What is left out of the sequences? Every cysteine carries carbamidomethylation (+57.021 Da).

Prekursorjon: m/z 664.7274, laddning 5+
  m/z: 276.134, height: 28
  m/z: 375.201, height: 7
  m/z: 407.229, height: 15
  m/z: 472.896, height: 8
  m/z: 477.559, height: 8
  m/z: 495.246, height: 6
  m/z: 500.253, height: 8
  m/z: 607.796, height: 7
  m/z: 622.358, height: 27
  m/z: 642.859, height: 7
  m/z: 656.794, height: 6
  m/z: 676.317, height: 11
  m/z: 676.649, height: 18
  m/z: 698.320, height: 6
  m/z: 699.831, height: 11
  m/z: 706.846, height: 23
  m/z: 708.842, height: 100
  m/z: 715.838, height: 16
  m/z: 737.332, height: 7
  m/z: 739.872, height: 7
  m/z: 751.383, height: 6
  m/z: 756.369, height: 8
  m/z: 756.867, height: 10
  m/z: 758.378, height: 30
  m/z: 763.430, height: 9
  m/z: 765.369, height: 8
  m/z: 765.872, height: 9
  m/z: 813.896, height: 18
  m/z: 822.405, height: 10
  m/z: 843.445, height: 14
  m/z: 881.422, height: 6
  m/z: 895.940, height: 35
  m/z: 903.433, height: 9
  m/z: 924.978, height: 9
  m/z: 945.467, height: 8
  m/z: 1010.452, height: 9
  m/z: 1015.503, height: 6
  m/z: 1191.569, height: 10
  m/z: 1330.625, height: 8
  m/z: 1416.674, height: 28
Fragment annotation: 407.229 = y3, 1191.569 = y10, 1416.674 = y12, 708.842 = y12(2+), 472.896 = y12(3+), 758.378 = y13(2+), 822.405 = y14(2+), 895.940 = y15(2+), 945.467 = y16(2+), 500.253 = b9(2+), 607.796 = b11(2+), 715.838 = b13(2+), 477.559 = b13(3+), 765.369 = b14(2+), 699.831 = y12-18(2+), 813.896 = y14-17(2+), 656.794 = b12-17(2+), 756.369 = b14-18(2+), 276.134 = FQ internal, 375.201 = VFQ internal, 756.867 = b14-18(2+) isotope, 765.872 = b14(2+) isotope
Candidate sequences:
1. [+43.0058]-RKPEGGPSFSQDTVFQVPQSSHSKEEPYK (prob. 0.90)
Elemental formula: C145H219N41O49
Backbone bonds with an ion: 9 of 28
Protein's organism: Homo sapiens
Residues whose order the peaks leave open: R1-F9, S10-Q11, D12-T13, P18-Q19, S20-E26, P27-K29

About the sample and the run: Species sampled: Homo sapiens. Sample details: strain: U2OS; treatment: untreated; time: 0 h; extract: His10-SUMO-2 conjugate purification (denaturing). The digest was prepared with trypsin. Ion dissociation was performed by HCD.